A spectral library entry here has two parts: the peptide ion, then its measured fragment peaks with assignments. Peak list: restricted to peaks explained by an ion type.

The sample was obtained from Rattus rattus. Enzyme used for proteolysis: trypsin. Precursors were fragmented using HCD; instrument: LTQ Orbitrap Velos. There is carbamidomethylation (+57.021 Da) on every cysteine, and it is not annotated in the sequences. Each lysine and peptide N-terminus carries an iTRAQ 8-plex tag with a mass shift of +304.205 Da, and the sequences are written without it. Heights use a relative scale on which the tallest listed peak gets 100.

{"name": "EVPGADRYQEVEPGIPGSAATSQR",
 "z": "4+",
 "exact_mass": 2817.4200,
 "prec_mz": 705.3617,
 "mz": [127.087,155.082,175.119,224.103,242.114,313.153,390.212,428.717,434.253,437.723,491.259,505.326,533.321,562.295,633.331,660.848,720.365,725.367,759.377,774.901,777.386,839.421,856.435,857.417,874.438,916.459,973.003],
 "intensity": [12,48,17,6,17,10,8,18,77,51,20,12,47,29,20,7,33,44,9,22,69,48,9,7,100,47,9],
 "annotation": ["int(PG-CO)","int(PG)","y1","int(PGS-H2O)","int(PGS)","int(PGSA)","y3","y9-H2O++","b1","y9++","y4","a2","b2","y5","y6","b9++","y7","b10++","y8-H2O","b11++","y8","b12++","y9-H2O","y9-NH3","y9","b14++","b15++"]}
ID confidence: very strong, 99%

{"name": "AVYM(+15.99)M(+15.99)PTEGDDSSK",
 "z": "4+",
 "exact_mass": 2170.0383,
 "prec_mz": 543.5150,
 "mz": [136.076,226.161,269.677,305.210,376.247,451.315,458.141,475.315,500.199,538.347,611.297,615.226,620.302,625.380,638.378,785.414,868.451,932.450],
 "intensity": [17,8,26,10,38,100,7,64,7,53,9,10,14,15,42,29,9,31],
 "annotation": ["Imm-Y","y1++","y2++","tag ion","b1","y1","int(YM(+15.99)M(+15.99))","b2","int(PTEGD)","y2","y9-H2O++","int(PTEGDD)","y9++","y3","b3","b4","b5-CH4SO","b5"]}
ID confidence: very strong, 99%

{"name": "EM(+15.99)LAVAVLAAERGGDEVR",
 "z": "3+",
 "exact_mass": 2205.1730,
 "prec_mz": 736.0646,
 "mz": [112.087,143.117,158.092,171.113,175.119,274.187,394.704,403.230,434.252,517.289,581.290,630.371,632.299,701.410,714.733,765.411,800.477,871.517,935.509,971.458,1042.492,1155.574,1325.675],
 "intensity": [9,9,11,11,75,100,11,40,33,18,10,14,18,22,8,9,9,12,9,12,17,13,9],
 "annotation": ["Imm-R-NH3","int(AV-CO)","y1-NH3","int(AV)","y1","y2","y7++","y3","b1","b2-CH4SO","b2","b3-CH4SO","y6","b4-CH4SO","parent-CH4SO+++","b4","b5-CH4SO","b6-CH4SO","b6","y9-NH3","y10-NH3","y11-NH3","y13-NH3"]}
ID confidence: very strong, 99%

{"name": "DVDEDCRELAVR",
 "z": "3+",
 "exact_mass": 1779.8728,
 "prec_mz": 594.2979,
 "mz": [158.092,175.119,257.161,274.187,345.224,420.236,443.733,452.245,458.308,509.759,519.305,565.275,574.280,587.353,588.300,588.626,631.792,634.331,662.293,681.327,718.835,726.425,754.353,763.376,803.887,878.401],
 "intensity": [3,18,2,2,3,20,4,100,5,6,5,2,26,5,3,4,2,19,3,17,5,2,13,5,6,32],
 "annotation": ["y1-NH3","y1","y2-NH3","y2","y3","b1","y7-NH3++","y7++","y4","y8++","b2","y9-H2O++","y9++","y5","parent-H2O+++","parent-NH3+++","y10++","b3","b8++","y11++","b9++","y6-NH3","b10++","b4","b11++","b5"]}
ID confidence: very strong, 99%

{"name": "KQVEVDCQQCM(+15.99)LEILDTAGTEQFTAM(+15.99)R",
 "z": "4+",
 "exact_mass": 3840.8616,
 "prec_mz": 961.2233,
 "mz": [175.120,243.135,308.074,369.257,393.194,430.241,433.286,482.821,494.241,547.343,577.314,596.878,641.310,654.391,705.371,734.406,737.503,798.435,862.466,935.464,942.481,992.482,1015.998,1056.480,1063.513,1072.535,1137.073,1164.572,1279.598],
 "intensity": [23,21,20,29,18,24,32,69,24,61,27,64,22,89,28,38,18,76,100,20,40,85,35,44,22,17,21,23,17],
 "annotation": ["y1","int(LE)","int(CM(+15.99))","b1++","y3","y4-CH4SO","b2++","b3++","y4","b4++","y5-CH4SO","b5++","y5","b6++","y6-CH4SO","b7++","b1","b8++","b9++","y8-CH4SO","b10++","y9-CH4SO","b11++","y9","b12-H2O++","b12++","b13++","y11-CH4SO","y12-CH4SO"]}
ID confidence: very strong, 99%